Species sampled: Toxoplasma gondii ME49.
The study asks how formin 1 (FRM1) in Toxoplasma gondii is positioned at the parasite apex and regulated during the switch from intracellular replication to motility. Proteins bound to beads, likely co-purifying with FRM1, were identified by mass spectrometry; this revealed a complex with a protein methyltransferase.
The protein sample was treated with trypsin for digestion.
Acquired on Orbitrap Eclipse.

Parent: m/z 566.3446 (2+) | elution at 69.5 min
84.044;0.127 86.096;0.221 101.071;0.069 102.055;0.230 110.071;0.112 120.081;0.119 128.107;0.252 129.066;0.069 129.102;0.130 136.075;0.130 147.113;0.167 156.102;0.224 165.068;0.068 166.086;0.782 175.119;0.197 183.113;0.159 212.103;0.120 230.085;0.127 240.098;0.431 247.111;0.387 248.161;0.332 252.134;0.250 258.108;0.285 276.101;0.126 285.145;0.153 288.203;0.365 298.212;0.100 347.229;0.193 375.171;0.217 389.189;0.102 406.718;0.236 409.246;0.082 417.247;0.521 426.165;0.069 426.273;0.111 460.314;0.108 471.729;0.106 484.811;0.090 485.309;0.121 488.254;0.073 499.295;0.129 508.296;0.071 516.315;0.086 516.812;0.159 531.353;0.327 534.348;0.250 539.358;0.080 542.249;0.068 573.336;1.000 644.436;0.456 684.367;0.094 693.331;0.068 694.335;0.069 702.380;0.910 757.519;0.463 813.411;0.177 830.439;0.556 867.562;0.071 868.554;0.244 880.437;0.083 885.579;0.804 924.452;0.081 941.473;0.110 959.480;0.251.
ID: VM[Oxidation]QLIALVTK
Chance of being right: 0.99
PTMs: oxidation on M2 | Chemical formula: C51H94N12O14S | Explained intensity: 38% | Bonds covered: 9 of 9 | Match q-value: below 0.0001 | Protein's organism: Toxoplasma gondii | Observed mass: 1130.675 Da
What each peak is: y(8) (885.579), y(7) (757.519), y(6) (644.436), b(2) (247.111), y(2) (248.161), y(5) (531.353), precursor-CH4SO²⁺ (534.348), y(8)-NH3 (868.554), L/I immonium (86.096), b(3) (375.171), y(3) (347.229), y(1) (147.113), y(9)²⁺ (516.812), b(2)-CH4SO (183.113), y(1)-H2O (129.102), Q-NH3 immonium (84.044), QLIA internal (426.273), y(4) (460.314), M[Oxidation]QL internal (389.189), LIA internal (298.212), y(9)-CH4SO²⁺ (484.811), b(4) (488.254), y(9)-NH3²⁺ (508.296), y(8)-H2O (867.562), Q immonium (101.071)